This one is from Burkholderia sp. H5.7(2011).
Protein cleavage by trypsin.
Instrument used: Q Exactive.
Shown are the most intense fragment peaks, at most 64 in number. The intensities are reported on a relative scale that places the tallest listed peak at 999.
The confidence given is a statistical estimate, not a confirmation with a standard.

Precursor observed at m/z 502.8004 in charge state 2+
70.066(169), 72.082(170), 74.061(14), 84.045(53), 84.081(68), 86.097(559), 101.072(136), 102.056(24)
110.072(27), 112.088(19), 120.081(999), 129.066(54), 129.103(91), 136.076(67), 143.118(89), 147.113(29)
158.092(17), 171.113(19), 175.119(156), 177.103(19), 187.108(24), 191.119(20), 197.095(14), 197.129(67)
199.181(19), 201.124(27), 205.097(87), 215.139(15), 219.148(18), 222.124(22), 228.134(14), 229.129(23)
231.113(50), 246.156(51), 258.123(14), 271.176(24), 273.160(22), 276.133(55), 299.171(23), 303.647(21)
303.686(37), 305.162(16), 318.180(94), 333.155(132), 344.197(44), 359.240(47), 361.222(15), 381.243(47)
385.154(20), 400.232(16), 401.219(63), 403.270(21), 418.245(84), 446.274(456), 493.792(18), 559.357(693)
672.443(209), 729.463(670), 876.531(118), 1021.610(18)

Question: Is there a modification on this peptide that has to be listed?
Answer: No.

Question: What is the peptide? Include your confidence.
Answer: GAFGLLSIAR - 99%

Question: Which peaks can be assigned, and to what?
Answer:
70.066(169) ?, 72.082(170) ?, 74.061(14) ?, 84.045(53) ?, 84.081(68) ?, 86.097(559) immonium L/I, 101.072(136) a2, 102.056(24) ?
110.072(27) ?, 112.088(19) immonium R-NH3, 120.081(999) immonium F, 129.066(54) b2, 129.103(91) ?, 136.076(67) ?, 143.118(89) internal GL-CO, 147.113(29) ?
158.092(17) y1-NH3, 171.113(19) internal GL, 175.119(156) y1, 177.103(19) internal FG-CO, 187.108(24) ?, 191.119(20) ?, 197.095(14) ?, 197.129(67) ?
199.181(19) ?, 201.124(27) internal LS, 205.097(87) internal FG, 215.139(15) ?, 219.148(18) ?, 222.124(22) ?, 228.134(14) ?, 229.129(23) y2-NH3
231.113(50) ?, 246.156(51) y2, 258.123(14) b3-H2O, 271.176(24) y5-H2O^2, 273.160(22) ?, 276.133(55) b3, 299.171(23) ?, 303.647(21) ?
303.686(37) ?, 305.162(16) a4, 318.180(94) internal FGL, 333.155(132) b4, 344.197(44) ?, 359.240(47) y3, 361.222(15) ?, 381.243(47) ?
385.154(20) ?, 400.232(16) ?, 401.219(63) ?, 403.270(21) ?, 418.245(84) ?, 446.274(456) y4, 493.792(18) p-H2O^2, 559.357(693) y5
672.443(209) y6, 729.463(670) y7, 876.531(118) y8, 1021.610(18) ?

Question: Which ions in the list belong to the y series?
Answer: y1, y2, y3, y4, y5, y6, y7 and y8.